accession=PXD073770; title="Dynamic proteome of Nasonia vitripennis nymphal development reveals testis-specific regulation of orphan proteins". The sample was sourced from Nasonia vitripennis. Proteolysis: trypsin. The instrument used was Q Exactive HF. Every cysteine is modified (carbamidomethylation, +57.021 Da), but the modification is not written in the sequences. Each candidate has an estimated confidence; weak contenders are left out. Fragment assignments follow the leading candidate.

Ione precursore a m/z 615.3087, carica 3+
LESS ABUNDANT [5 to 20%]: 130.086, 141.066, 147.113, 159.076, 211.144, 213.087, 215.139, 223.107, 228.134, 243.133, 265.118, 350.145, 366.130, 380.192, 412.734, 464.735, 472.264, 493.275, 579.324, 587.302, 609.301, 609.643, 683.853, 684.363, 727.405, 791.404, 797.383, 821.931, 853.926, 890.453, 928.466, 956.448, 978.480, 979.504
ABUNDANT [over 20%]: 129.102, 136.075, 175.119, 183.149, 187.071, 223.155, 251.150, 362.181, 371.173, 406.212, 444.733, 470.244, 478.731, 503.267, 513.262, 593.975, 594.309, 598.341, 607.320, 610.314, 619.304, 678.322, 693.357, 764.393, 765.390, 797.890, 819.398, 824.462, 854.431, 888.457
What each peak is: 175.119 = y1; 223.155 = a2; 251.150 = b2; 350.145 = PDH internal; 362.181 = b3-H2O; 380.192 = b3; 412.734 = y7-CH4SO(2+); 444.733 = y7(2+); 478.731 = b8(2+); 493.275 = b4; 513.262 = y8(2+); 579.324 = a5; 587.302 = y10-CH4SO(2+); 593.975 = precursor-CH4SO(3+); 594.309 = precursor-CH4SO(3+) 13C; 607.320 = b5; 609.301 = precursor-H2O(3+); 619.304 = y10(2+); 678.322 = y5; 727.405 = y6-CH4SO; 765.390 = y13-CH4SO(2+); 791.404 = y6; 797.383 = y13(2+); 797.890 = y13(2+) 13C; 819.398 = b7; 821.931 = y14-CH4SO(2+); 824.462 = y7-CH4SO; 853.926 = y14(2+); 854.431 = y14(2+) 13C; 888.457 = y7; 928.466 = a8; 956.448 = b8
Call: HLEINPDHPIM(ox)ENLR - 99%
Modifications: oxidation on M11
Molecular formula: C79H126N24O25S
Cleavages seen: 10 of 14
Neutral mass: 1842.904 Da
Residues the ladder does not order: P6-D7, M11-L14
Probable second peptide in the scan: YSDVAPFSASGK (2+, m/z 614.80): 147.113 = y1; 366.130 = b3; 693.357 = y7; 764.393 = y8; 978.480 = y10